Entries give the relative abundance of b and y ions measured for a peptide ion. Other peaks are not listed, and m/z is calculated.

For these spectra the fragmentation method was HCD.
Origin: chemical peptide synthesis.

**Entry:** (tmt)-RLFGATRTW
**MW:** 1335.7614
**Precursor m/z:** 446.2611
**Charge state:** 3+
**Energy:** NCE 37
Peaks
193.64 31 b1++
205.10 23 y1
250.18 6 b2++
306.14 15 y2
323.72 4 b3++
352.23 8 b4++
386.27 4 b1
387.74 16 b5++
438.27 16 b6++
462.25 7 y3
516.32 3 b7++
563.29 41 y4
566.84 4 b8++
634.33 32 y5
691.35 100 y6
703.45 4 b4
774.48 6 b5
838.42 26 y7
875.53 7 b6
951.50 11 y8

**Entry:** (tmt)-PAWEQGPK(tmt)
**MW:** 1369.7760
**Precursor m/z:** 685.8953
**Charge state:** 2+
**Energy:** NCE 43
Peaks
327.22 12 b1
376.28 33 y1
398.26 100 b2
473.33 41 y2
530.35 33 y3
584.34 26 b3
658.41 7 y4
713.38 24 b4
787.45 6 y5
841.44 7 b5
973.53 4 y6

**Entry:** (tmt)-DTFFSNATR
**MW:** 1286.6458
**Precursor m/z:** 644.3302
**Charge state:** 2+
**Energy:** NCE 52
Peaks
175.12 100 y1
276.17 11 y2
345.20 86 b1
347.20 9 y3
446.24 76 b2
461.25 4 y4
548.28 6 y5
593.31 53 b3
695.35 3 y6
740.38 14 b4
827.41 5 b5
842.42 1 y7
941.46 1 b6
943.46 3 y8

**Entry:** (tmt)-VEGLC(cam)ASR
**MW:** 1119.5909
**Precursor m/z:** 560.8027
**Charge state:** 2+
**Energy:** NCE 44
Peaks
175.12 94 y1
262.15 13 y2
329.24 43 b1
333.19 14 y3
458.28 38 b2
493.22 13 y4
515.30 100 b3
606.30 5 y5
628.39 80 b4
663.32 57 y6
788.42 41 b5
792.37 35 y7
859.45 11 b6